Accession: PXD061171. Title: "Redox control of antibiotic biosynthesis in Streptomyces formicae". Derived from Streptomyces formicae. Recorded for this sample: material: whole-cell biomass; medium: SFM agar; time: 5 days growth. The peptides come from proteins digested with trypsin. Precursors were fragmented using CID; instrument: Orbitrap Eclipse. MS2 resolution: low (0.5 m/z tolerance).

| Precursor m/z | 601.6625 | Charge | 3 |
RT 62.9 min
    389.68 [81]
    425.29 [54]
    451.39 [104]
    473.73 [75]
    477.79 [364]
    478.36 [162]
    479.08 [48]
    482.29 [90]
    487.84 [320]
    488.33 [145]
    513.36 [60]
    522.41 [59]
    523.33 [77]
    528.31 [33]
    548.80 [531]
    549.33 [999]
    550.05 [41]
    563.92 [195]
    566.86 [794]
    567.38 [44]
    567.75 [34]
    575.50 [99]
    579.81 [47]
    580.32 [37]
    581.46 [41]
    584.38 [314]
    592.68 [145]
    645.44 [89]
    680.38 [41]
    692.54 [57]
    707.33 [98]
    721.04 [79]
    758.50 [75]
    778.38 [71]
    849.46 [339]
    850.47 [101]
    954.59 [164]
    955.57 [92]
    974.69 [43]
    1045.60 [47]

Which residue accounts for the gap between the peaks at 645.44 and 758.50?
Gap: 113.06 | Match: leucine or isoleucine (L/I) | Residue mass: 113.08

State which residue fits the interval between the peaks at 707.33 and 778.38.
Between the peaks lies a gap of 71.05, matching alanine (A), for which the residue mass is 71.04.

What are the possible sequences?
  [TMTpro]-GTEDAAPVLYGIHR	99%

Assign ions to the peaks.
y10^2+ at 548.80; y8^2+ at 477.79; b6 at 849.46; y8 at 954.59; b6 iso1 at 850.47; b4 at 707.33; y8 iso1 at 955.57; y4 at 482.29; y5 at 645.44; b8^2+ at 523.33; b7^2+ at 473.73; y6 at 758.50; b5 at 778.38; y9^2+ at 513.36; y3 at 425.29; b8 at 1045.60; b9^2+ at 579.81

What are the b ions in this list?
b4, b5, b6, b7, b8 and b9.